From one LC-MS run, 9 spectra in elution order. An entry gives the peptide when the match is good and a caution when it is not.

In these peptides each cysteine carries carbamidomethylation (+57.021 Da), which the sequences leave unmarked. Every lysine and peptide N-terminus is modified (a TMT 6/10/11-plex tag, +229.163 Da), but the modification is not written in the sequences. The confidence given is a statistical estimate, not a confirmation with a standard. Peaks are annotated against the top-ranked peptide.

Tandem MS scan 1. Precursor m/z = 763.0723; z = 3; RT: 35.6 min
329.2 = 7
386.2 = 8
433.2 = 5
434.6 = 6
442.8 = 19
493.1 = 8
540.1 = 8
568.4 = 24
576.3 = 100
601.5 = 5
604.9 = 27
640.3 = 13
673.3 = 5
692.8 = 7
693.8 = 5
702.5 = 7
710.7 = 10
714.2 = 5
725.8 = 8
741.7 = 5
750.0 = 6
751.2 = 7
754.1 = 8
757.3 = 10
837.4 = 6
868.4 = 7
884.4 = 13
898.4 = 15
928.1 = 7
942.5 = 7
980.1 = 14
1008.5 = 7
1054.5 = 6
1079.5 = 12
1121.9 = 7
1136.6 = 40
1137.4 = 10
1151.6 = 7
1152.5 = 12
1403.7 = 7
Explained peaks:
- 329.2: b1
- 386.2: b2
- 433.2: y2
- 442.8: y7++
- 576.3: y10++
- 601.5: y4
- 604.9: y11++
- 640.3: y12++ or y5-H2O
- 702.5: b14++
- 725.8: y14++
- 750.0: b15-H2O++
- 757.3: parent-H2O+++
- 837.4: b7
- 884.4: y7
- 928.1: b19++
- 942.5: y19-H2O++
- 980.1: y20++
- 1008.5: b9
- 1054.5: y9
- 1079.5: b10
- 1136.6: b11
- 1137.4: b11 M+1
- 1151.6: y10
- 1403.7: b14
Proposed sequence: VGPP[+15.9949]GPSGNAGPP[+15.9949]GP[+15.9949]P[+15.9949]GPAGK
Chance of being right: 55%
Competing matches: VGPP[+15.9949]GPSGNAGPP[+15.9949]GPP[+15.9949]GP[+15.9949]AGK (prob. 10%); anything else (prob. 35%)
Too few site-determining ions to place the modification firmly.

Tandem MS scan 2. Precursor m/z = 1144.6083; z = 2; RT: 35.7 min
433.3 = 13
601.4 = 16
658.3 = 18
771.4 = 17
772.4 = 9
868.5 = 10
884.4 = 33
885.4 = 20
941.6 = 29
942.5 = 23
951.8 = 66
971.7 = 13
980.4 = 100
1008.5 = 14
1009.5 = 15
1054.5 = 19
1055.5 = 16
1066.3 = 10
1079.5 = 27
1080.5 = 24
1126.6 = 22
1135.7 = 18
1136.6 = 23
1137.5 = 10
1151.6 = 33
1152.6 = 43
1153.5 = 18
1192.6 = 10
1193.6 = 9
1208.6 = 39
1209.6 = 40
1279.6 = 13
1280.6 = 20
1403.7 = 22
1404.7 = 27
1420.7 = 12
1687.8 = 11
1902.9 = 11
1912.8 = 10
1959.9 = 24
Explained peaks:
- 433.3: y2
- 601.4: y4
- 658.3: y5
- 771.4: y6
- 772.4: y6 M+1
- 868.5: y7
- 1009.5: b9
- 1192.6: y11
- 1193.6: y11 M+1
- 1279.6: y12
- 1420.7: b14
- 1687.8: b17
- 1912.8: b20
Proposed sequence: TGPP[+15.9949]GPSGISGPP[+15.9949]GPP[+15.9949]GPAGK
Chance of being right: 30%
Competing matches: anything else (prob. 70%)

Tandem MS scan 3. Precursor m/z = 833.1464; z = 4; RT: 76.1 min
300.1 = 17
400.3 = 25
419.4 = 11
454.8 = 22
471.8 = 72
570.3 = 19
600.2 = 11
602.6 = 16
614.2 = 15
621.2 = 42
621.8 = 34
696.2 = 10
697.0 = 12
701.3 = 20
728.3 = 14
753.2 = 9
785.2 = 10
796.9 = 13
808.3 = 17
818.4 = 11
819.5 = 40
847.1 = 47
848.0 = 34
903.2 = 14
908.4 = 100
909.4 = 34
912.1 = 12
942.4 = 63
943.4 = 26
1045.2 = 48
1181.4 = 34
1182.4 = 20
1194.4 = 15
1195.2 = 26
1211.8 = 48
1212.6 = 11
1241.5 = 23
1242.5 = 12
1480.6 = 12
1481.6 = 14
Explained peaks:
- 400.3: b2
- 419.4: b7++
- 454.8: b8++
- 471.8: y10++
- 570.3: b4
- 614.2: y6
- 621.2: y13++
- 701.3: y7
- 818.4: b15++
- 819.5: y17++
- 847.1: b16++
- 908.4: b8
- 909.4: b8 M+1
- 912.1: y19++
- 942.4: y10
- 943.4: y10 M+1
- 1045.2: b20++
- 1194.4: b23++
- 1211.8: y25++
- 1241.5: y13
- 1242.5: y13 M+1
Proposed sequence: GLP[+15.9949]GPP[+15.9949]GAP[+15.9949]GPQGFQGPP[+15.9949]GEP[+15.9949]GEP[+15.9949]GASGPMGPR
Chance of being right: 35%
Competing matches: anything else (prob. 65%)

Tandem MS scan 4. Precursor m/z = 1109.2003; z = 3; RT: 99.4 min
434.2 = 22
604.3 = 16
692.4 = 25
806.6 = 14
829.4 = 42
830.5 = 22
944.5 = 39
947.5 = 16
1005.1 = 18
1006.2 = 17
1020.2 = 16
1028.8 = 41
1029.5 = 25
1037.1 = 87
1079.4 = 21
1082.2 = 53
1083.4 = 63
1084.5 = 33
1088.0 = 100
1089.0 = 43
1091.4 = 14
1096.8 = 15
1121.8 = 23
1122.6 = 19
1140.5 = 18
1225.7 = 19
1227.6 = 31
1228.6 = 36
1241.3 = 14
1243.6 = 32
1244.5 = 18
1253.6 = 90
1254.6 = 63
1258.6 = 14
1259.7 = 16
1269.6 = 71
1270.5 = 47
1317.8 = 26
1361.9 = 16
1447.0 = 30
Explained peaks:
- 434.2: b2
- 604.3: b4
- 692.4: y6
- 806.6: y15++
- 829.4: y7
- 830.5: y7 M+1
- 944.5: y8
- 1037.1: y20++
- 1083.4: b9
- 1084.5: b9 M+1
- 1121.8: y22++
- 1140.5: b10
- 1228.6: y24++
- 1243.6: y11
- 1244.5: y11 M+1
- 1253.6: b11
- 1254.6: b11 M+1
- 1317.8: b25++
- 1361.9: y27++
- 1447.0: y29++
Proposed sequence: GFP[+15.9949]GPP[+15.9949]GPDGLP[+15.9949]GSM[+15.9949]GPP[+15.9949]GTP[+15.9949]SVDHGFLVTR
Chance of being right: 35%
Competing matches: anything else (prob. 65%)

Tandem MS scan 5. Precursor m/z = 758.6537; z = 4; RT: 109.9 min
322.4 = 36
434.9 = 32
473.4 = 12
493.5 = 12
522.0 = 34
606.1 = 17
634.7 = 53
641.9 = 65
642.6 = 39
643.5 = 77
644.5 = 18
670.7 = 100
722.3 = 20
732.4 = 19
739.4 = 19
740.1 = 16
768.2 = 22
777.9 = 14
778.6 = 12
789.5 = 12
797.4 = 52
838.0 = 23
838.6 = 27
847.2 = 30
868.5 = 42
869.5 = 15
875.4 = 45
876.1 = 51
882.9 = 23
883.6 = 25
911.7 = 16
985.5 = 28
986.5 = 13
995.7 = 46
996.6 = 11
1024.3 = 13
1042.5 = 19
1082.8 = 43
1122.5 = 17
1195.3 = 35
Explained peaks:
- 322.4: y4++
- 434.9: y7++
- 473.4: y2
- 522.0: b10++
- 606.1: b12++
- 641.9: y11++
- 643.5: y4
- 644.5: y4 M+1
- 670.7: y12++
- 732.4: b6
- 739.4: b15++
- 768.2: b16++
- 777.9: y15++
- 789.5: b7
- 838.0: b18-H2O++
- 847.2: b18++
- 868.5: y7
- 869.5: y7 M+1
- 875.4: b19++
- 882.9: y17++
- 911.7: y18++
- 985.5: b9
- 986.5: b9 M+1
- 995.7: y20++
- 1024.3: y21++
- 1042.5: b10
- 1082.8: b23++
- 1195.3: b26++
Proposed sequence: GSDGSVGPVGPAGPIGSAGPP[+15.9949]GFPGAP[+15.9949]GPK
Chance of being right: 35%
Competing matches: anything else (prob. 65%)

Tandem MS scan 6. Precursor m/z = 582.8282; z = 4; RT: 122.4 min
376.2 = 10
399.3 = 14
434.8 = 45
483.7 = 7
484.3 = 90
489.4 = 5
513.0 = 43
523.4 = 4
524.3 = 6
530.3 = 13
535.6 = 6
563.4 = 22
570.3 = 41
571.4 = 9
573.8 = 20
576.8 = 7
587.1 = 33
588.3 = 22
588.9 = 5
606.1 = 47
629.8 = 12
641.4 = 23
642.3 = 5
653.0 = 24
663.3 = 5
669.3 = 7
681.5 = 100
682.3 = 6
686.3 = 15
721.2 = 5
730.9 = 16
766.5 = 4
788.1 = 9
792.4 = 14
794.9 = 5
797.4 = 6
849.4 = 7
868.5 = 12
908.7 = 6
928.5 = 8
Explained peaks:
- 399.3: b7++ or y4-NH3
- 434.8: b8++
- 484.3: b9++
- 513.0: b10++ or y5
- 570.3: y6 or b4
- 641.4: y7 or a5
- 653.0: y14++
- 669.3: b5
- 681.5: y15++
- 730.9: y16++
- 766.5: y17++
- 788.1: b16++
- 794.9: y18++
- 797.4: b7
- 868.5: b8
Proposed sequence: GLP[+15.9949]GVAGAVGEPGPLGIAGPP[+15.9949]GAR
Chance of being right: 35%
Competing matches: anything else (prob. 65%)

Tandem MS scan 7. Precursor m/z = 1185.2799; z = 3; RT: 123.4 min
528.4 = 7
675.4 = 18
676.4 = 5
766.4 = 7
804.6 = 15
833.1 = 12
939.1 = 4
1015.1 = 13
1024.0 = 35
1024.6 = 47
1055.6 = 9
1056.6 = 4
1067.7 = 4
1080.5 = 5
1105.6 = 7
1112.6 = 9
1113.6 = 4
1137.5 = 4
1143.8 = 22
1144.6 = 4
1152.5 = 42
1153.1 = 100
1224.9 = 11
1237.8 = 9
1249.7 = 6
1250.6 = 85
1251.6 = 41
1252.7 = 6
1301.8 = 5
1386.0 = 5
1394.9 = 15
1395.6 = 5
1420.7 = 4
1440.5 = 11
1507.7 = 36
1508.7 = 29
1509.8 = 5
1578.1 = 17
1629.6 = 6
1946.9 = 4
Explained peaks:
- 528.4: y3-H2O
- 766.4: b6
- 804.6: y14++
- 833.1: y15++
- 939.1: y17++
- 1015.1: y19-H2O++
- 1024.0: y19++
- 1067.7: y20++
- 1137.5: b10
- 1143.8: y22-H2O++
- 1152.5: y22++
- 1237.8: y24++ or b24++
- 1250.6: b11
- 1251.6: b11 M+1
- 1301.8: y25++
- 1394.9: y27++
- 1420.7: b13
- 1507.7: b14
- 1508.7: b14 M+1
- 1578.1: y31++
- 1946.9: b19
Proposed sequence: GIP[+15.9949]GPVGEQGLP[+15.9949]GSP[+15.9949]GPDGPP[+15.9949]GP[+15.9949]M[+15.9949]GPPGLP[+15.9949]GLK
Chance of being right: 10%
Competing matches: GIP[+15.9949]GPVGEQGLP[+15.9949]GSP[+15.9949]GPDGPP[+15.9949]GP[+15.9949]M[+15.9949]GPP[+15.9949]GLPGLK (prob. 10%); GIP[+15.9949]GPVGEQGLP[+15.9949]GSP[+15.9949]GPDGPP[+15.9949]GPM[+15.9949]GP[+15.9949]PGLP[+15.9949]GLK (prob. 5%); GIP[+15.9949]GPVGEQGLP[+15.9949]GSP[+15.9949]GPDGPP[+15.9949]GPM[+15.9949]GP[+15.9949]P[+15.9949]GLPGLK (prob. 5%); anything else (prob. 70%)
Too few site-determining ions to place the modification firmly.

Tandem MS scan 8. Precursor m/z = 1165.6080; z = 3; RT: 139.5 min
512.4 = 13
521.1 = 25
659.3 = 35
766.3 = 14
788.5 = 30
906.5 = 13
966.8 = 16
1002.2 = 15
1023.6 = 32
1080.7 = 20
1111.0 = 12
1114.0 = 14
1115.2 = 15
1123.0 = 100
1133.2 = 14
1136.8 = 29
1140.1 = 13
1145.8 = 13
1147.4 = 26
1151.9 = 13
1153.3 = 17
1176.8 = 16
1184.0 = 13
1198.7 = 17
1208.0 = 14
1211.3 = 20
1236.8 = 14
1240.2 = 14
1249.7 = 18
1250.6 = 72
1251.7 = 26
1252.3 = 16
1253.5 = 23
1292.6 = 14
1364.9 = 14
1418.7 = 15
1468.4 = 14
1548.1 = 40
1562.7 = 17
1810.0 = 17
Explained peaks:
- 512.4: y8++
- 659.3: y4
- 766.3: b6
- 788.5: y14++
- 966.8: y18++
- 1023.6: y8
- 1080.7: y9 or b9
- 1114.0: y22-H2O++
- 1123.0: y22++
- 1208.0: b24++ or y24++
- 1236.8: b25++
- 1250.6: b11
- 1251.7: b11 M+1
- 1364.9: y27++
- 1418.7: b29++
- 1548.1: y31++
- 1562.7: b15
Proposed sequence: GIP[+15.9949]GPVGEQGLP[+15.9949]GAAGQDGPP[+15.9949]GPMGPPGLP[+15.9949]GLK
Chance of being right: 30%
Competing matches: anything else (prob. 70%)

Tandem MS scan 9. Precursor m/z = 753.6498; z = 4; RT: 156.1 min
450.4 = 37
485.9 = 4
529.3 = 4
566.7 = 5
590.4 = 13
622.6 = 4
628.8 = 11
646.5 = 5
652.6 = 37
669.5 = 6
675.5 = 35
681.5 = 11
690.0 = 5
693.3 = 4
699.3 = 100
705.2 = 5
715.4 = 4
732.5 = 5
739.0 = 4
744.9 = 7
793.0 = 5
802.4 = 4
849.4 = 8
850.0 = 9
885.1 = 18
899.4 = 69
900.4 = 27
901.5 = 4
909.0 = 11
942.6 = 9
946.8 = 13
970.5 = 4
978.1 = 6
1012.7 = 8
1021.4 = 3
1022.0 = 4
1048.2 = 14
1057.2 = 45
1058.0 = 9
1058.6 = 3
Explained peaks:
- 450.4: y8++
- 485.9: y9++
- 715.4: y6
- 793.0: b13++
- 802.4: y7
- 849.4: b14++
- 885.1: b15++
- 899.4: y8
- 900.4: y8 M+1
- 942.6: b16++
- 946.8: y19++
- 970.5: y9
- 978.1: b17++
- 1048.2: b19-H2O++
- 1057.2: b19++
Proposed sequence: TLSELMSQTGHLGLAN[+0.9840]ASAPSGEQLLR
Chance of being right: 65%
Competing matches: TLSELMSQTGHLGLANASAPSGEQLLR isolated at M+1 (prob. 10%); TLSELMSQ[+0.9840]TGHLGLANASAPSGEQLLR (prob. 5%); anything else (prob. 20%)

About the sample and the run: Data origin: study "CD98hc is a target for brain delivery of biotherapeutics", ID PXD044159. The sample originates from Homo sapiens. The proteins were cleaved with trypsin. Fragmentation was carried out by CID, with Orbitrap Fusion as the instrument. Fragment tolerance: 0.5 m/z.